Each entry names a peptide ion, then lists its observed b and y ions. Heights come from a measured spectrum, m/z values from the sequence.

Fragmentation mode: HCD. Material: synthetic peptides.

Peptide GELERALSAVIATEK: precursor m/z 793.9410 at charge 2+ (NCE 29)
147.113	51	y1
187.071	3	b2
276.155	40	y2
300.155	3	b3
377.203	68	y3
448.240	59	y4
464.248	19	b9++
513.783	40	b10++
561.324	32	y5
570.325	21	b11++
579.846	14	y11++
585.299	6	b5
605.843	14	b12++
656.367	6	b13++
660.393	7	y6
700.909	35	y13++
731.430	7	y7
765.430	10	y14++
769.420	14	b7
818.462	11	y8
856.452	9	b8
927.489	40	b9
931.546	5	y9
1002.583	9	y10
1026.558	100	b10
1139.642	74	b11
1210.679	54	b12
1311.727	26	b13
1440.769	41	b14

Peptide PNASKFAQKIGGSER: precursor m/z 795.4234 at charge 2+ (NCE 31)
175.119	30	y1
212.103	56	b2
283.140	55	b3
304.162	4	y2
370.172	34	b4
391.194	3	y3
448.215	9	y4
498.267	29	b5
505.237	60	y5
610.841	9	y11++
618.321	41	y6
645.336	22	b6
654.357	24	y12++
689.875	41	y13++
716.373	17	b7
746.416	38	y7
746.897	29	y14++
844.431	14	b8
874.474	37	y8
945.511	79	y9
972.526	9	b9
1085.610	12	b10
1092.580	100	y10
1220.675	26	y11
1307.707	20	y12
1378.744	11	y13
1492.787	3	y14

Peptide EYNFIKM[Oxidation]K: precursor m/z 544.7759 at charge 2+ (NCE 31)
147.113	33	y1
293.113	39	b2
294.148	82	y2
341.701	14	y5++
398.723	40	y6++
407.156	35	b3
422.243	92	y3
480.255	46	y7++
535.327	85	y4
554.225	17	b4
667.309	6	b5
682.396	76	y5
796.439	100	y6
942.439	10	b7
959.502	6	y7